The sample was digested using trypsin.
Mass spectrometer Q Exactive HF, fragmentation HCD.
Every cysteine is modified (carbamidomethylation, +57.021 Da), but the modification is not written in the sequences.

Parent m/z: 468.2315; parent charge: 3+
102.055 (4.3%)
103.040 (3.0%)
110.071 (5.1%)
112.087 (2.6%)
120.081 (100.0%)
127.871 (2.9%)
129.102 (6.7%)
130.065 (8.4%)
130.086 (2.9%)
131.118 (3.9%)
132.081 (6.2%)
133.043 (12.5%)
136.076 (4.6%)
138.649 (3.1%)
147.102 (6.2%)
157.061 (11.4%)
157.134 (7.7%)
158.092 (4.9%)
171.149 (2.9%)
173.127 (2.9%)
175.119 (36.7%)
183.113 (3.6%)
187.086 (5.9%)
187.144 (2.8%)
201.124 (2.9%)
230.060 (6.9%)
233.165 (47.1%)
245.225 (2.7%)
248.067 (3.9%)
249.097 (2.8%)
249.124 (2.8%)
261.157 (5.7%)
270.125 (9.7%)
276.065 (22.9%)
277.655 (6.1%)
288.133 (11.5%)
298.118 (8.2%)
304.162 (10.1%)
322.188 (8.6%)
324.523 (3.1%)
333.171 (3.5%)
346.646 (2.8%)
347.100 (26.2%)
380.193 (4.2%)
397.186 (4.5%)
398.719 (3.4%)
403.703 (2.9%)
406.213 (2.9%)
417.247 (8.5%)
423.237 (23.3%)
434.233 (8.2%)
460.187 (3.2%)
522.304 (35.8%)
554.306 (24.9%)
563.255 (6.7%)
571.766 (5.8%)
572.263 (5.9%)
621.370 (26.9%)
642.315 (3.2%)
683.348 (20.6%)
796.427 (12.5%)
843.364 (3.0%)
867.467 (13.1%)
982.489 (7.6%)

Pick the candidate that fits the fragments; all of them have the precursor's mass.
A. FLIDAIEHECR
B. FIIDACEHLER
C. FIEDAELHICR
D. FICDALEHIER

(D)
Per candidate, the matched b and y ions number 4 for A, 9 for B, 3 for C and 13 for D.

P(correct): 99%
Peak labels:
y1 175.119
y2 304.162
y3 417.247
y4 554.306
y4++ 277.655
y5 683.348
y6 796.427
y6++ 398.719
y7 867.467
y7++ 434.233
y8 982.489
y9++ 571.766
b2 261.157
y1-NH3 158.092
y5-H2O++ 333.171
y9-NH3++ 563.255
a2 233.165
int. CD 276.065
int. CDA 347.100
int. LEH 380.193
int. ICDA 460.187
imm E 102.055
imm H 110.071
imm R-NH3 112.087
imm F 120.081
imm C(cam) 133.043
y9++ 13C 572.263